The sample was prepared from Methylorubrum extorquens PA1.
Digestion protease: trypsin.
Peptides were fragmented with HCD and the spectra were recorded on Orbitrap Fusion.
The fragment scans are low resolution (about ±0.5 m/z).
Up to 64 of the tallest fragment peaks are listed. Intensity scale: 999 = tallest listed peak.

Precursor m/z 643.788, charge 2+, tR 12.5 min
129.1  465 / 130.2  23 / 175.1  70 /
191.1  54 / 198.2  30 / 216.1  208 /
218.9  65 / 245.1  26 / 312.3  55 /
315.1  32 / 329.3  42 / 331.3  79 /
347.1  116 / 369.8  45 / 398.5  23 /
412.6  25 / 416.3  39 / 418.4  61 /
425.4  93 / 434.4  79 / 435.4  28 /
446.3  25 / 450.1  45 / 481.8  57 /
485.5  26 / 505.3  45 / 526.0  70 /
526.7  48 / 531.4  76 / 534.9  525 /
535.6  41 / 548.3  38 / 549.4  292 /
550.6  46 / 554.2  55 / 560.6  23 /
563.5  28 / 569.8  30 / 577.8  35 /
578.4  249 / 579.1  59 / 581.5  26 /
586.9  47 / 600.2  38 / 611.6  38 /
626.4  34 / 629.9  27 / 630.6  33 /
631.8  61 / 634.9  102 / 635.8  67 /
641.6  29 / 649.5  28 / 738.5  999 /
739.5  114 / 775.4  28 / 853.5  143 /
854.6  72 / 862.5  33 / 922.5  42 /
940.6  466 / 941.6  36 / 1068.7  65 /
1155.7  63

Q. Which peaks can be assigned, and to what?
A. y3 +YSR (425.4); y6 +PSE (738.5); y6++ (369.8); y7 +D (853.5); y8 +S (940.6); y9 +K (1068.7); y9++ (534.9); y10 +S (1155.7); y10++ (578.4); b3 +MSK (347.1); b4 +S (434.4); b5 +D (549.4); b8 +PSE (862.5); y8-H2O (922.5); b3-H2O (329.3); b4-H2O (416.3); b5-H2O (531.4); parent-H2O++ (634.9); b4 isotope (435.4); b5 isotope (550.6); y6 isotope (739.5); y7 isotope (854.6); y8 isotope (941.6)

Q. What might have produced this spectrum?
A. MSKSDPSEYSR (confidence 99%)

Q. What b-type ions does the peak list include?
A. b3, b4, b5 and b8.

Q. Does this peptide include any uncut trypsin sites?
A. Yes: after K3 (1 in all).

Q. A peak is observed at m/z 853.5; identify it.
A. m/z 853.5 is assigned as y7, that is, the last 7 residues (DPSEYSR), charge 1+.